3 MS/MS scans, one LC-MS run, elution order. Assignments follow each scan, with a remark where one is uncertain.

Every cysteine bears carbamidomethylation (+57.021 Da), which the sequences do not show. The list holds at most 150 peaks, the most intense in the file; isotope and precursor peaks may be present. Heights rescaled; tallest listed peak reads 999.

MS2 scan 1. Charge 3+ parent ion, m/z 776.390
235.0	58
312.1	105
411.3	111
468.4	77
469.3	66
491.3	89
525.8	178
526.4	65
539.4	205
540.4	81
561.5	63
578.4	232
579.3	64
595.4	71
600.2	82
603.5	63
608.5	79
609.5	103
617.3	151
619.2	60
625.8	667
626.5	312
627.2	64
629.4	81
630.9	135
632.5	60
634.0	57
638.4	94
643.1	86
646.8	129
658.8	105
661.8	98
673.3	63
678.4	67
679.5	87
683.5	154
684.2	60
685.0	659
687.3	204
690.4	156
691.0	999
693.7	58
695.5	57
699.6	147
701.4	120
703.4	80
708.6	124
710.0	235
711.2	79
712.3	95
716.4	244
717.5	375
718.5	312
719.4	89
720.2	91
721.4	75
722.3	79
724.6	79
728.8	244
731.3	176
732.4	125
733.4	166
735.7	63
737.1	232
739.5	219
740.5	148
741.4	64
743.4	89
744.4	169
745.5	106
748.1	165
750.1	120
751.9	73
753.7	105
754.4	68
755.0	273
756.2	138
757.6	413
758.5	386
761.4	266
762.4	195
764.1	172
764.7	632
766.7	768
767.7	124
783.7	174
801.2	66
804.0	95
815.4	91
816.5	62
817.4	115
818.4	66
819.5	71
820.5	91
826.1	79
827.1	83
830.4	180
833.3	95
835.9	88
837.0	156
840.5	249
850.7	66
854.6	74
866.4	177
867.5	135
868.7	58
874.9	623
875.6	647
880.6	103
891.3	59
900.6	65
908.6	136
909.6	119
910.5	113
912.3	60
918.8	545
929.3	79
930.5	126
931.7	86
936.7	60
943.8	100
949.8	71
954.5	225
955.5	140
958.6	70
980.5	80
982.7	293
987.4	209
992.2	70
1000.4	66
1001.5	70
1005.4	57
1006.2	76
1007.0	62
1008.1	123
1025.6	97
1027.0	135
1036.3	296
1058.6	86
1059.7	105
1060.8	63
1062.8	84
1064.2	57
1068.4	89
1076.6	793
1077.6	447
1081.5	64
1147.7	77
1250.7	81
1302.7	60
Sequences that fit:
#1 (carb)-TLPHSPGSAGEPQASQTVQVHR (prob. 70%)
Measured neutral mass: 2326.148 Da
Fragment annotation:
| m/z | ion |
|---|---|
| 312.1 | y2 |
| 411.3 | y3 |
| 539.4 | y4 or b11^2 |
| 625.8 | y11^2 |
| 638.4 | y5 |
| 687.3 | b14^2 |
| 690.4 | y12^2 |
| 733.4 | b7 |
| 739.5 | y6 |
| 754.4 | y14^2 |
| 820.5 | b8 |
| 874.9 | y17^2 |
| 891.3 | b9 |
| 918.8 | y18^2 |
| 930.5 | b10-H2O |
| 931.7 | b10-H2O+i |
| 954.5 | y8 |
| 955.5 | y8+i |
| 1025.6 | y9 |
| 1250.7 | y11 |
| 1302.7 | b13 |

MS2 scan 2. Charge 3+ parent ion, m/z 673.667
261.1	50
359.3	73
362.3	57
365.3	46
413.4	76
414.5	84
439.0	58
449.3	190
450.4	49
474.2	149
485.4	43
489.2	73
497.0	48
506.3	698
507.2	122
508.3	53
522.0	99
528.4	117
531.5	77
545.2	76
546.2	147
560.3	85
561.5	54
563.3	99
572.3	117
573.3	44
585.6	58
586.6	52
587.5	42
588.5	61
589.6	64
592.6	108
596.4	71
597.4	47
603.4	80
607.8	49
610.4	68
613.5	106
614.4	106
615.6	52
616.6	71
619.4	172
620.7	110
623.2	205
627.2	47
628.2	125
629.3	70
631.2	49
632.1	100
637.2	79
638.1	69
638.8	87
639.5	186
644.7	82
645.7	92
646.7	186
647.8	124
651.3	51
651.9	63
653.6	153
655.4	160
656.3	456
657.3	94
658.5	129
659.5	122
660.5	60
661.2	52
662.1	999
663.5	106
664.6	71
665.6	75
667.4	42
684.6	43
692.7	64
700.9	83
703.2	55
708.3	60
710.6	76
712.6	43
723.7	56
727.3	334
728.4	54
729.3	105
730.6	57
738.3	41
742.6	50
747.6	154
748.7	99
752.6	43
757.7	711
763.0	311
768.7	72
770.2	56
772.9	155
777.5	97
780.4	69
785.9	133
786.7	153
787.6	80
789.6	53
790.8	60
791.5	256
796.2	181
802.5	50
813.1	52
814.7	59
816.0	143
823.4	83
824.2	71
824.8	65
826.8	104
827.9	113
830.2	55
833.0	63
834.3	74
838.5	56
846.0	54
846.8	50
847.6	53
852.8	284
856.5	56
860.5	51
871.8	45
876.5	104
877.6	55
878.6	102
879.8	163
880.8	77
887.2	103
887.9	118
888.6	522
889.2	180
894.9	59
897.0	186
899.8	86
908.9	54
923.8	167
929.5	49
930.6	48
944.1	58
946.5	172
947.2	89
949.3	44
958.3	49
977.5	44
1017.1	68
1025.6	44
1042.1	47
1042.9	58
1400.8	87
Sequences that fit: no confident match
Measured neutral mass: 2017.979 Da

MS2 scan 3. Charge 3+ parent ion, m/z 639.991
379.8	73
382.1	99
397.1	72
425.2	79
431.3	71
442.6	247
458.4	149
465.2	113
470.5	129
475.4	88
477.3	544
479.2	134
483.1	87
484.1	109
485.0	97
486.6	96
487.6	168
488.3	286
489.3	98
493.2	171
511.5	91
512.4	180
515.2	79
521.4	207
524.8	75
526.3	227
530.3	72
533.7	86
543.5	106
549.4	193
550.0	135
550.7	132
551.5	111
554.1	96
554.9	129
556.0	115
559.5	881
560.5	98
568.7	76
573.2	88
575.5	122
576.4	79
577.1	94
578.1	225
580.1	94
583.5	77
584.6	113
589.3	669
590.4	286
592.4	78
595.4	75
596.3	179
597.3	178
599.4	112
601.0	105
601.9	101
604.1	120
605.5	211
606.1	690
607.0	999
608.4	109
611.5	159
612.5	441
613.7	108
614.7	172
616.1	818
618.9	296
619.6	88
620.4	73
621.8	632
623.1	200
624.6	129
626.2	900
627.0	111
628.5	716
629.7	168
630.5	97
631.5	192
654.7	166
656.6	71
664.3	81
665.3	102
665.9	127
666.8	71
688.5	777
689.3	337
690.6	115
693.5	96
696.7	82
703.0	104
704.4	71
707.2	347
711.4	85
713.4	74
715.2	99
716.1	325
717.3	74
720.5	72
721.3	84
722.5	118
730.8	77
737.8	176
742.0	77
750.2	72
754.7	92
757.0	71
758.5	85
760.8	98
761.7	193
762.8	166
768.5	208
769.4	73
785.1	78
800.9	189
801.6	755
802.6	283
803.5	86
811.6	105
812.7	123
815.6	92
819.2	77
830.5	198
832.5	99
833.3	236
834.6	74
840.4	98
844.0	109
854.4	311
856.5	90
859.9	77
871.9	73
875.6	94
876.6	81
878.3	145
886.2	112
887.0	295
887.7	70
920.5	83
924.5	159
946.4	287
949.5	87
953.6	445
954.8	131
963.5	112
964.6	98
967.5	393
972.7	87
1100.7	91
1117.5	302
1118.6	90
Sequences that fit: no confident match
Measured neutral mass: 1916.951 Da

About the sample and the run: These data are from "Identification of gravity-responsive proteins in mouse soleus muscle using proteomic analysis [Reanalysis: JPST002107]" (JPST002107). The specimen is from Mus musculus. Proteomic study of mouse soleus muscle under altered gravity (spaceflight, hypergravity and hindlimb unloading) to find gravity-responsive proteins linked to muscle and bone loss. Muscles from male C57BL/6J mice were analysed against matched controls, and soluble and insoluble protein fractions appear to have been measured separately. Soleus muscle proteins, apparently split into soluble and insoluble fractions, tryptic digestion, LC-MS/MS data-dependent acquisition on LTQ Orbitrap Elite; Mascot search against UniProt, 1% FDR; label-free quantification in Progenesis. The digestion used trypsin. MS/MS on LTQ Orbitrap Elite, fragmentation by CID. Fragments were measured at unit resolution, so match them within 0.5 m/z.